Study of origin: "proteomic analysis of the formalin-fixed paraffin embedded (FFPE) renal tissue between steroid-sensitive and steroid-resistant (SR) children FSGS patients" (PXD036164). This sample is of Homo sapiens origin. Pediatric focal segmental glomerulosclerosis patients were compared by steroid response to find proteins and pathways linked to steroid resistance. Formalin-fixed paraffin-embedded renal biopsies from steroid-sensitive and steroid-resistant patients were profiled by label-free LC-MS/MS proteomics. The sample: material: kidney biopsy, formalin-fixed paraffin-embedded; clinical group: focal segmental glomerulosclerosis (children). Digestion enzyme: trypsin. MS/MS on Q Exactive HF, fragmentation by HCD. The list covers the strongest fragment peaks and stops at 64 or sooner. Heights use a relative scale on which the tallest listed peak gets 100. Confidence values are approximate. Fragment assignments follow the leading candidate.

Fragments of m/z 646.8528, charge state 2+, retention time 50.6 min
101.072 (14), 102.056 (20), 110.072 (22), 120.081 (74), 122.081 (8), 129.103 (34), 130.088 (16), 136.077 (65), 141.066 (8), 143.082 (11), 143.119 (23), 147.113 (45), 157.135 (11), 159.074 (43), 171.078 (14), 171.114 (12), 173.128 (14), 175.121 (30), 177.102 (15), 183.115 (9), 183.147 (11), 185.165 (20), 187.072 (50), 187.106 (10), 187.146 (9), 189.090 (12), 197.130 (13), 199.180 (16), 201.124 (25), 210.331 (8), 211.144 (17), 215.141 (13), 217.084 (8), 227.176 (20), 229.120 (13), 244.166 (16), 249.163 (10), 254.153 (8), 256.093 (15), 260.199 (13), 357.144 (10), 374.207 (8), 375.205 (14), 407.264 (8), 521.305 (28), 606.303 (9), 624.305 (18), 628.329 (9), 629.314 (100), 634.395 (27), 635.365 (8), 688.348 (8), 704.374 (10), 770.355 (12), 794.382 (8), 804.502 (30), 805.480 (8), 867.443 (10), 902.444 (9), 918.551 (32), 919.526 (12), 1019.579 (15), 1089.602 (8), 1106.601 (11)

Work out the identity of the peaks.
147.113 = y1 | 260.199 = y2 | 407.264 = y3 | 521.305 = y4 | 634.395 = y5 | 804.502 = y7 | 918.551 = y8 | 1019.579 = y9 | 1106.601 = y10 | 187.072 = b2 | 129.103 = y1-H2O | 130.088 = y1-NH3 | 1089.602 = y10-NH3 | 256.093 = b3-H2O | 357.144 = b4-H2O | 159.074 = a2 | 375.205 = int(INF) | 120.081 = immonium F

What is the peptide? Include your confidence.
{"DASTNGLINFIK": "firm, 99%"}

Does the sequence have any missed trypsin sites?
There are none.

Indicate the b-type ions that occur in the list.
b2.

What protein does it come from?
Glucose-6-phosphate isomerase (GPI, P06744), residues 539 to 550.

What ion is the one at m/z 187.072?
You are looking at b2 at m/z 187.072, which corresponds to the first 2 residues (DA), charge 1+.